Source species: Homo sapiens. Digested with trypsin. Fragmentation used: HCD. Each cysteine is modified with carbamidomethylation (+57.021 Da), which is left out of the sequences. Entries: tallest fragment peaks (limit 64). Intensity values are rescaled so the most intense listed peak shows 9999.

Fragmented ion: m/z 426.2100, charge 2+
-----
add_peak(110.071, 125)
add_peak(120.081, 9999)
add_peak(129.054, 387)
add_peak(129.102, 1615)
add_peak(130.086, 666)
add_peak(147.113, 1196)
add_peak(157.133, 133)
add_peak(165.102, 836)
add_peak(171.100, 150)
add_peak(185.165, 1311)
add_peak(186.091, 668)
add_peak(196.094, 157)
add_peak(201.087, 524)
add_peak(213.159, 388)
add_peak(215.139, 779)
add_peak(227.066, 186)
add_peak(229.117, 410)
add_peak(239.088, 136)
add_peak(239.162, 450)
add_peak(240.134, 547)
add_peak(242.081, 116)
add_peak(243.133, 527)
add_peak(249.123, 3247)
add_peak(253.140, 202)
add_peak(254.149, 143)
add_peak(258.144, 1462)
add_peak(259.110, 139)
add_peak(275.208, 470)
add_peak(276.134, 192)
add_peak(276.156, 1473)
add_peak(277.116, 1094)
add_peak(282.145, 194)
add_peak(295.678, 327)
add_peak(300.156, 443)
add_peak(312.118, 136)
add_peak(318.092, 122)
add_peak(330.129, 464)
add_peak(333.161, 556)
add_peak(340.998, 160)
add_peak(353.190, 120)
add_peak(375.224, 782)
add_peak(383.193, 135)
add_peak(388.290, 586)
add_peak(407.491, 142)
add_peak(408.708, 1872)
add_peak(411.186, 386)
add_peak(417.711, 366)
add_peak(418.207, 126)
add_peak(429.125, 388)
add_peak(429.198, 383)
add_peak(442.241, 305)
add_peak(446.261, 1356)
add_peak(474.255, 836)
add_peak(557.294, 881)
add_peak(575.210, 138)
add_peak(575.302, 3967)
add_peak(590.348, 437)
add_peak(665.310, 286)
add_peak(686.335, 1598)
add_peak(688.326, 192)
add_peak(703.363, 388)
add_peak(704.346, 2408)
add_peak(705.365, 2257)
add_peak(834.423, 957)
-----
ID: FEEAVEK, 70%; or FQ(+0.98)EAVEK, 20%
Observed mass: 850.405 Da
Labelled peaks (best match): 120.08 -> immonium F, 575.30 -> y5, 249.12 -> a2, 704.35 -> y6, 129.10 -> y1-H2O, 686.34 -> y6-H2O, 276.16 -> y2, 258.14 -> y2-H2O, 446.26 -> y4, 147.11 -> y1, 277.12 -> b2, 557.29 -> y5-H2O, 375.22 -> y3, 130.09 -> y1-NH3, 201.09 -> int(EA), 330.13 -> int(EEA), 300.16 -> int(EAV), 229.12 -> int(VE), 429.20 -> int(EEAV), 282.15 -> int(EAV-H2O), 259.11 -> b2-H2O, 312.12 -> int(EEA-H2O)